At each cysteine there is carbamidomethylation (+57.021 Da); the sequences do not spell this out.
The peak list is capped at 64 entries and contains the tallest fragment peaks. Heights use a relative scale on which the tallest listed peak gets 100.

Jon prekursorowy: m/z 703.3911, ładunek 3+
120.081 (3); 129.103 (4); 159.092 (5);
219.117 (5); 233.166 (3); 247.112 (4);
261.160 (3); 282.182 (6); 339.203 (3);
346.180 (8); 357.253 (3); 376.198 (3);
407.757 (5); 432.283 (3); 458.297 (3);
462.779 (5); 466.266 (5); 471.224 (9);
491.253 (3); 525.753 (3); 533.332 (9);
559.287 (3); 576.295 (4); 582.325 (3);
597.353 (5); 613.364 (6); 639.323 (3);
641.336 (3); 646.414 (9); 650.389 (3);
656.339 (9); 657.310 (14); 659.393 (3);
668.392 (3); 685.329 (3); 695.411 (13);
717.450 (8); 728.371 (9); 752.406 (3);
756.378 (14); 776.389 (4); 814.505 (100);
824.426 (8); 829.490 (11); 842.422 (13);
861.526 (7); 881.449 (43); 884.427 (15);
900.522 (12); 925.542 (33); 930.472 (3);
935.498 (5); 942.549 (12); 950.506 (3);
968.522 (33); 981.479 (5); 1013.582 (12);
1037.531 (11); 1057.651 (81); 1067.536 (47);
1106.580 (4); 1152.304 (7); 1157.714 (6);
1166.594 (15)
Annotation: 120.081 (imm. F) | 129.103 (y1-H2O) | 159.092 (imm. W) | 282.182 (int(PAL)) | 407.757 (y8(2+)) | 432.283 (y4) | 462.779 (y9-H2O(2+)) | 471.224 (int(PPFE)) | 491.253 (b5-NH3) | 525.753 (b9-NH3(2+)) | 533.332 (y5) | 639.323 (b11-NH3(2+)) | 646.414 (y6) | 717.450 (y7) | 752.406 (b7) | 814.505 (y8) | 881.449 (b8) | 925.542 (y9-NH3) | 942.549 (y9) | 1067.536 (b9) | 1166.594 (b10)
Match: GKPQPPFEWVQPALTTLAK
Probability: 99%
Modifications: none | Formula: C100H154N24O26 | Calculated monoisotopic mass: 2107.1466 Da | Precursor mass error: +2.3 ppm | Share of listed intensity explained: 47% | Backbone bonds with an ion: 9 of 18 | From protein: Importin subunit alpha (BN1205_056000, A0A0F7UQ95) | Neutral mass: 2107.151 Da | Residues the ladder does not order: G1-F7, T16-K19

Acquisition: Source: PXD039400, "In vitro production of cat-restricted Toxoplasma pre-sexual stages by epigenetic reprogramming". Species in the dataset: Homo sapiens and Toxoplasma gondii RH. Sample conditions: strain: RH AP2XII-1 mAID / AP2XI-2 mAID; material: infected human foreskin fibroblast cells; genotype: AP2XII-1 and AP2XI-2 conditional double knockdown (auxin-inducible degron); treatment: indole-3-acetic acid (AP2 depletion); time: 48 h; medium: DMEM with 10% fetal bovine serum. Digestion enzyme: trypsin. Mass spectrometer: Q Exactive HF.